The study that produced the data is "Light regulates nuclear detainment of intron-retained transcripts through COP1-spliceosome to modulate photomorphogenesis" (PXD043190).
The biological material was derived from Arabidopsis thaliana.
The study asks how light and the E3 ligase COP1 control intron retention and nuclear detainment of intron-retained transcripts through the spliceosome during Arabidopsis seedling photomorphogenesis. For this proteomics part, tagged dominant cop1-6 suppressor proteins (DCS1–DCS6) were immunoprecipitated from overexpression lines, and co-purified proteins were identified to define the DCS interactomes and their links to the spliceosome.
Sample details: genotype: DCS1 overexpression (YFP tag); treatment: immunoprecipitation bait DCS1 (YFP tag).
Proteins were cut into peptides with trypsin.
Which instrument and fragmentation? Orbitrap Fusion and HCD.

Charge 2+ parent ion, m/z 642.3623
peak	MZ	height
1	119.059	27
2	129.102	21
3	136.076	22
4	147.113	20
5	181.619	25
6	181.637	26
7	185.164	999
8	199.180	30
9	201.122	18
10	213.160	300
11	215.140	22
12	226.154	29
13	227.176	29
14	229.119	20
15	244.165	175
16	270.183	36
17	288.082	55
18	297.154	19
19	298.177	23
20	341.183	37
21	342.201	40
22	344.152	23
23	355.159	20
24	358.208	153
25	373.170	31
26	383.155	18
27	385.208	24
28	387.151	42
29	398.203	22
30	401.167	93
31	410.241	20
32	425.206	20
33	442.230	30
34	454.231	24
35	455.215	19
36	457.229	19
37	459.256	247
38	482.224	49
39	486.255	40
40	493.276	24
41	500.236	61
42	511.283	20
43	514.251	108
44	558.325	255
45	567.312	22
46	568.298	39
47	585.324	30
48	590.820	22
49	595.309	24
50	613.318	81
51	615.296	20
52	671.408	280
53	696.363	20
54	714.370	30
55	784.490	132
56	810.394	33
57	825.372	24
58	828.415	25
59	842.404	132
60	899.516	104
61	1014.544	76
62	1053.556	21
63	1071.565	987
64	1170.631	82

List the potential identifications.
IVGDDLLVTNPK
How sure: probable
Competing matches: LVGDDLLVTNPK - unlikely
The I/L forms fit the peaks equally well.

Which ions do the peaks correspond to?
129.102: y1-H2O, 147.113: y1, 185.164: a2, 199.180: internal LL-CO, 201.122: internal VT, 213.160: b2, 226.154: y2-H2O, 227.176: internal LL, 229.119: internal DL, 244.165: y2, 270.183: b3, 288.082: internal GDD, 341.183: y3-NH3, 342.201: internal DLL, 358.208: y3, 385.208: b4, 387.151: internal VGDD, 401.167: internal GDDL, 442.230: y4-NH3, 457.229: internal DDLL, 459.256: y4, 482.224: b5-H2O, 500.236: b5, 558.325: y5, 585.324: a6, 595.309: b6-H2O, 613.318: b6, 671.408: y6, 784.490: y7, 899.516: y8, 1014.544: y9, 1053.556: y10-H2O, 1071.565: y10, 1170.631: y11

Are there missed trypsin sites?
No.

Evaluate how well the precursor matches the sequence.
Expected m/z 642.3639; deviation -2.5 ppm.

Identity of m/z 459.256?
The signal at m/z 459.256 corresponds to y4, namely the last 4 residues (TNPK), charge 1+.

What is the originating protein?
Bifunctional enolase 2/transcriptional activator (ENO2, P25696), residues 324 to 335; number of other genes with the same peptide: 5.